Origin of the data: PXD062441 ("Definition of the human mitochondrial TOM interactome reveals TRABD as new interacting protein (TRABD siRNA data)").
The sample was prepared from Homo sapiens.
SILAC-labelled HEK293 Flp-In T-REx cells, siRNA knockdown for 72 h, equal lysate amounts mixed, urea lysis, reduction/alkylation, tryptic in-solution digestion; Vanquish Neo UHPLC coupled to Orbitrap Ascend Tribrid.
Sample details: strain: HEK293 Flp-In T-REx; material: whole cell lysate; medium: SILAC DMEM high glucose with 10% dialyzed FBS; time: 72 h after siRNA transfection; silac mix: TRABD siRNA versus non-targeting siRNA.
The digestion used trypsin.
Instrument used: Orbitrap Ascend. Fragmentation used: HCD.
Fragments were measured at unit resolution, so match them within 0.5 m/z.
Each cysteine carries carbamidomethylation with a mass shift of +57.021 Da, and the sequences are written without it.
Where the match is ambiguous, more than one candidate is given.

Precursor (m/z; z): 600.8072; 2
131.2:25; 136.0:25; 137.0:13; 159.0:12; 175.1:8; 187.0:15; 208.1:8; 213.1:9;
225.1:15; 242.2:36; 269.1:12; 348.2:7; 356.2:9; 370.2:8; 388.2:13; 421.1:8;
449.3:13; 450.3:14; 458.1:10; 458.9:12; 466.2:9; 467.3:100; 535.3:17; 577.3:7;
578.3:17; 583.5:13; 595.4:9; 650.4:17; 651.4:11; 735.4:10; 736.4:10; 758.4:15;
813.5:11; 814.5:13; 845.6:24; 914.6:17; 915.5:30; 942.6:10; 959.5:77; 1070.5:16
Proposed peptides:
#1 LQNSYQPTNK[+8.0142] (0.99)
Mods: a heavy SILAC label on K10
Formula: C45[13C]6H81N13[15N]2O18
Bonds covered: 7 of 9
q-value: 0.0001
From protein: Probable ATP-dependent RNA helicase DDX46 (DDX46, Q7L014)
Measured neutral mass: 1199.600 Da
Order not fixed by the main ion series: L1-Q2, N9-K10
Ion assignments: imm. Y 136.0, b2-NH3 225.1, b2 242.2, y2 269.1, b3 356.2, y3 370.2, y4-H2O 449.3, y4-NH3 450.3, y4 467.3, y5-H2O 577.3, y5-NH3 or a5 578.3, y5 595.4, y6 758.4, b7-NH3 814.5, y7 845.6, b8-H2O 914.6, y8 959.5, y9-NH3 1070.5